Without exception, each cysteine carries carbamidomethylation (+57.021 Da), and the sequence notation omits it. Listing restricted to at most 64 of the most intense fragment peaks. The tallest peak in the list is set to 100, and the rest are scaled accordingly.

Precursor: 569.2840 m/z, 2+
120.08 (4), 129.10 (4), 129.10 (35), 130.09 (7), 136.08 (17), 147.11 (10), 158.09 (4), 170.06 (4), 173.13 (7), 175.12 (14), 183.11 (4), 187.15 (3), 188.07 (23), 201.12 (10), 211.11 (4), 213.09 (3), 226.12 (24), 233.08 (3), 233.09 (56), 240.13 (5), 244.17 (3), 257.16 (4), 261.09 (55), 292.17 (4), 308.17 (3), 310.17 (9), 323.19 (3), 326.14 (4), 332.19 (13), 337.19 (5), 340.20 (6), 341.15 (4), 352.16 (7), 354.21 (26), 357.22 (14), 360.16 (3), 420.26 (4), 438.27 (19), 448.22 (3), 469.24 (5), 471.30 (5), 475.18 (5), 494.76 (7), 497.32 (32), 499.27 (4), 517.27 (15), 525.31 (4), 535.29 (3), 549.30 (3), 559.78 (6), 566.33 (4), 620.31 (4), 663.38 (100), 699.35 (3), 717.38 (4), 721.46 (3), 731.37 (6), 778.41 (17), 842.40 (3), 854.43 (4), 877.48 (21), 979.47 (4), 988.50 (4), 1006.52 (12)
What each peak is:
m/z 147.11: y1
m/z 310.17: y2
m/z 438.27: y3
m/z 566.33: y4
m/z 663.38: y5
m/z 332.19: y5++
m/z 778.41: y6
m/z 877.48: y7
m/z 1006.52: y8
m/z 261.09: b2
m/z 360.16: b3
m/z 475.18: b4
m/z 129.10: y1-H2O
m/z 130.09: y1-NH3
m/z 292.17: y2-H2O
m/z 420.26: y3-H2O
m/z 549.30: y4-NH3
m/z 988.50: y8-H2O
m/z 494.76: y8-H2O++
m/z 233.09: a2
m/z 213.09: DP internal
m/z 226.12: PQ internal
m/z 257.16: QK internal
m/z 341.15: DPQ internal
m/z 354.21: PQK internal
m/z 469.24: DPQK internal
m/z 517.27: PQKY internal
m/z 136.08: immonium Y
Rank 1: MQ[Deamidated]VDPQKYK
ID confidence: 0.99
PTMs: deamidation on Q2
Molecular formula: C50H80N12O16S
Monoisotopic mass: 1136.5536 Da
Mass error: -0.1 ppm
Explained intensity: 68%
Cleavages seen: 8 of 8
From protein: Solute carrier family 25 member 3 (SLC25A3, Q00325)
Neutral mass: 1136.553 Da
Residues whose order the peaks leave open: none

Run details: Derived from Homo sapiens. Conditions of this sample: clinical group: histologically normal; time: fetal; material: testis; extract: basic reversed-phase peptide fractionation; method: basic reversed-phase fractionation, LTQ Orbitrap Elite; fraction: 29. The proteins had been digested by trypsin. Fragmented by HCD.